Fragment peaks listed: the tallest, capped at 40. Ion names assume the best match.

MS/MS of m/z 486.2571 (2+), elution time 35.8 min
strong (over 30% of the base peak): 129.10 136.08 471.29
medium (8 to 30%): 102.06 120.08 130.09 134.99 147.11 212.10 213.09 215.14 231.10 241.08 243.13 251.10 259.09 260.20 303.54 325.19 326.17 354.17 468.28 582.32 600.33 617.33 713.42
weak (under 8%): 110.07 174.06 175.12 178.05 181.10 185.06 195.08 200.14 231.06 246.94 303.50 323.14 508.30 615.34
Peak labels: y1 +K 147.11 | y2 +L 260.20 | y4 +PN 471.29 | y5 +E 600.33 | y6 +I 713.42 | b2 +EE 259.09 | y1-H2O 129.10 | y1-NH3 130.09 | y5-H2O 582.32 | b2-H2O 241.08 | b3-H2O 354.17 | a1 102.06 | a2 231.10 | internal PN 212.10 | internal EI-CO 215.14 | internal EI 243.13 | internal PNL 325.19
Proposed peptides:
#1 EEIEPNLK, 99%
Molecular formula: C42H70N10O16
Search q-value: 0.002
Source protein: Ketol-acid reductoisomerase (NADP(+)) (ilvC, A0ABT6TK08)
Position in protein: 92-99
Neutral mass: 970.500 Da

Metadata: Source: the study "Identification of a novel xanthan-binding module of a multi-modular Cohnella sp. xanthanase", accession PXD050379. In terms of species, the sample is from Cohnella sp. Recorded for this sample: strain: 56 VKM B-36720; genome: JAZDQE000000000; material: culture supernatant (secretome); extract: in-gel tryptic digest. Digested with trypsin. Setup: Q Exactive HF, HCD.